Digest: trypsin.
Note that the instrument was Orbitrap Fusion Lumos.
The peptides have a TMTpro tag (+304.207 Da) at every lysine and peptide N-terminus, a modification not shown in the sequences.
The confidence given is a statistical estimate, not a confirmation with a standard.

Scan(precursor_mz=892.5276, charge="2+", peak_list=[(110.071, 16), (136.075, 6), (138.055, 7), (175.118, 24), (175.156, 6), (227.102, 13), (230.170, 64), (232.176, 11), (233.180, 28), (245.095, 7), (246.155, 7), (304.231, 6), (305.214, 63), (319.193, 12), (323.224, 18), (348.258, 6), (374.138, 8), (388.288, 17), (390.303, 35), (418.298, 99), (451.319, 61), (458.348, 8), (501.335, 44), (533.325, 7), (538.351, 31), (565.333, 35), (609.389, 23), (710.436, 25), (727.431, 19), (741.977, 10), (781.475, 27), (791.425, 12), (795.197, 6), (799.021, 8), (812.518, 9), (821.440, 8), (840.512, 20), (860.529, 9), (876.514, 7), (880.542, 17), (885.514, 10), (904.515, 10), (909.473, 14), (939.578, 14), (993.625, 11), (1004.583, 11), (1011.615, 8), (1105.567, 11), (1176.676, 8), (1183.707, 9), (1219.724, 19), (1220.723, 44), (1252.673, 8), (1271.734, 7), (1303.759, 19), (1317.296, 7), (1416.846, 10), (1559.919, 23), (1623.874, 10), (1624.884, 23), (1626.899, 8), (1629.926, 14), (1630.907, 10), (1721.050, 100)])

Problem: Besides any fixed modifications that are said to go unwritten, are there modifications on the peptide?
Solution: Yes, it is modified: oxidation on M2.

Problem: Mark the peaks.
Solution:
451.319,y1
538.351,y2
609.389,y3
710.436,y4
781.475,y5
880.542,y6
993.625,y7
1219.724,y9
418.298,b1
565.333,b2
791.425,b4
904.515,b5
501.335,b2-CH4SO
727.431,b4-CH4SO
840.512,b5-CH4SO
939.578,b6-CH4SO
390.303,a1
876.514,a5
860.529,prec-CH4SO++
374.138,int M[Oxidation]PE
305.214,cleaved tag

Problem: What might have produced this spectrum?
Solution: {"LM[Oxidation]PEIVATASK": 0.99}

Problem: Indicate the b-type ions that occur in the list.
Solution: b1, b2, b4 and b5.

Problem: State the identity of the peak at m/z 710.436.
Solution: m/z 710.436 is labelled y4, which refers to the last 4 residues (TASK), charge 1+.

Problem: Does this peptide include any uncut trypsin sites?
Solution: No site was missed.

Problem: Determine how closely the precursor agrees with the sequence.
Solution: theoretical_mz=892.5278; error=-0.2 ppm.